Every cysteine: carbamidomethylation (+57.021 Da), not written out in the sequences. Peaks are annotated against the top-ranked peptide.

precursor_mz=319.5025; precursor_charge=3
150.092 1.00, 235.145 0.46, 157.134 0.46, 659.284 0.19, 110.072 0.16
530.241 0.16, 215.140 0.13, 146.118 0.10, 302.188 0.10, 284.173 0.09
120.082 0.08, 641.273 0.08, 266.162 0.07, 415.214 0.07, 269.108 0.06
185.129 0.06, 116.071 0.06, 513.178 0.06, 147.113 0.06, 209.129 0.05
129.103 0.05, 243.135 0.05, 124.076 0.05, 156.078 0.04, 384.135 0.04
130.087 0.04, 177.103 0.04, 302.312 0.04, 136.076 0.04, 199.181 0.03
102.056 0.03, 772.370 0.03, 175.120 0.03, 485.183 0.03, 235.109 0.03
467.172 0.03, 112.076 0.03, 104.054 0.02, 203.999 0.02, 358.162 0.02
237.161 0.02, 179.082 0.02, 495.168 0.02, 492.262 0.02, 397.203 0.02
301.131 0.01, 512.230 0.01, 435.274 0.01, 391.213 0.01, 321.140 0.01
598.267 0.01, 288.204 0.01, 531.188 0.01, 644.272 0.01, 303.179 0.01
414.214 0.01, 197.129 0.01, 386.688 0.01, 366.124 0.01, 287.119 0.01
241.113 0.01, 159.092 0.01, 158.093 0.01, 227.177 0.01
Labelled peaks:
y1 147.11
y2 284.17
y3 415.21
y4 530.24
y5 659.28
y6 772.37
y6++ 386.69
b2 185.13
y1-H2O 129.10
y1-NH3 130.09
y2-H2O 266.16
y3-H2O 397.20
y4-H2O 512.23
y5-H2O 641.27
y5-H2O++ 321.14
a2 157.13
LED internal 358.16
DMH internal 384.14
EDMH internal 513.18
immonium E 102.06
immonium M 104.05
immonium H 110.07
Possible sequences:
1. AILEDMHK | 99%
Modifications: none
Monoisotopic mass: 955.4797 Da
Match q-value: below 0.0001
Protein: Long-chain-fatty-acid--CoA ligase (ACSL5, A0AAA9U1A1)
Taxon: Bos taurus
Observed mass: 955.486 Da
Stretches of unproven order: A1-I2

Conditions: Taxonomy: Bos taurus. Pooled oocytes lysed in 8 M urea, reduced, alkylated, trypsin digested, desalted on Oasis HLB; nanoAcquity UPLC with a T3 HSS C18 column and a 155 min gradient; Q Exactive HF, DDA Top20. Conditions of this sample: material: in vitro matured oocytes (pool of 200). Digestion was done with trypsin.